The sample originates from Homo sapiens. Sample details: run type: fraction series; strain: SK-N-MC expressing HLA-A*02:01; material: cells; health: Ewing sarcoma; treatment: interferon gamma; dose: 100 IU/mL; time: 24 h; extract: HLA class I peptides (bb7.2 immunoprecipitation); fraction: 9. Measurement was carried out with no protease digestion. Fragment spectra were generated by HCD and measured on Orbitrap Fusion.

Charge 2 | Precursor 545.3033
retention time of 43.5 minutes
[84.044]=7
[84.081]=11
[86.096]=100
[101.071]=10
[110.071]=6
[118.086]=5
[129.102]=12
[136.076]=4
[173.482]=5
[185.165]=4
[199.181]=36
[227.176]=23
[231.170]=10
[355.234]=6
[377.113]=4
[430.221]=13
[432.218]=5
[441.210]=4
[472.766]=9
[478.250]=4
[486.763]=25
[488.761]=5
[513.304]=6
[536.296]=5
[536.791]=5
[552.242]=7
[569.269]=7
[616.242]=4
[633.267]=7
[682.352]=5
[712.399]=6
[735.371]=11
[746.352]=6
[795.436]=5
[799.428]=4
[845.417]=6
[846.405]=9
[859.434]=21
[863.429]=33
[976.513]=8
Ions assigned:
  118.09 y1
  231.17 y2
  735.37 y6
  863.43 y7
  432.22 y7++
  976.51 y8
  488.76 y8++
  227.18 b2
  355.23 b3
  712.40 b6
  859.43 b7
  430.22 b7++
  486.76 b8++
  799.43 y7-CH4SO
  845.42 y7-H2O
  846.41 y7-NH3
  795.44 b7-CH4SO
  478.25 b8-NH3++
  199.18 a2
  513.30 precursor-CH4SO++
  536.30 precursor-H2O++
  536.79 precursor-NH3++
  377.11 int. DNM(+15.99)
  84.04 immonium Q-NH3
  84.08 immonium K-NH3
  86.10 immonium L/I
  101.07 immonium Q
Match: ILQKDNM(+15.99)LV
Confidence: confident, 99%
Formula: C47H84N12O15S
Mass error: +1.9 ppm
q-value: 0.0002
Protein match: Centrosomal protein of 290 kDa (CEP290, O15078)
Residues: 979-987
Protein's organism: Homo sapiens